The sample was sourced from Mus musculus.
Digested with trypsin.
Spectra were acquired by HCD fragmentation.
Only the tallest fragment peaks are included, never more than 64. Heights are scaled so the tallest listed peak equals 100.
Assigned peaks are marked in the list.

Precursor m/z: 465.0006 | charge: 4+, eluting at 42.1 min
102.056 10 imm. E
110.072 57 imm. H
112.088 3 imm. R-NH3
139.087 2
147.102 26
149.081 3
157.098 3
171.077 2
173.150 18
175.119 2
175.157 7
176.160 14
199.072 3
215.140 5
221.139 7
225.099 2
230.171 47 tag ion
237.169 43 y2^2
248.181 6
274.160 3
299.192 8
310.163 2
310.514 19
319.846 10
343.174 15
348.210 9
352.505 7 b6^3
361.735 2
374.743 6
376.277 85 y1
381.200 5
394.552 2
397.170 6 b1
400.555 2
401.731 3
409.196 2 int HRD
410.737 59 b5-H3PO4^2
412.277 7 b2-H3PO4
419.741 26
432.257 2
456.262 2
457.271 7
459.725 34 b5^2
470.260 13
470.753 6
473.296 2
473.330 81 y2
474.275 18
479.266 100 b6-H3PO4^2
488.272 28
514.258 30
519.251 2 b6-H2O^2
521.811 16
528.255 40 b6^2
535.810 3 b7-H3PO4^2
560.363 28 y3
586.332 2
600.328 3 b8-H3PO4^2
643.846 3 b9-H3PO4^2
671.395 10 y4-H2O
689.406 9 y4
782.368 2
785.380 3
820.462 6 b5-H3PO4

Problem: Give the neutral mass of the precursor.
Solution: 1855.973 Da; that is (m/z − 1.00728) times 4.

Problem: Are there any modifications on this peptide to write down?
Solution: Yes. Modification entry: a TMT 6/10/11-plex tag on the N-terminus, phosphorylation on S1 and a TMT 6/10/11-plex tag on K11.

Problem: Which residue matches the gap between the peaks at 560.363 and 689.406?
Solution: Gap: 129.043 | Match: glutamate (E) | Residue mass: 129.043

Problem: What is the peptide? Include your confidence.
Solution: (+229.16)-S(+79.97)IHRDHIESPK(+229.16)
Confidence: 0.99

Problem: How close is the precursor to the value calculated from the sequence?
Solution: The calculated value is m/z 465.0001, and the resulting error is +1.2 ppm.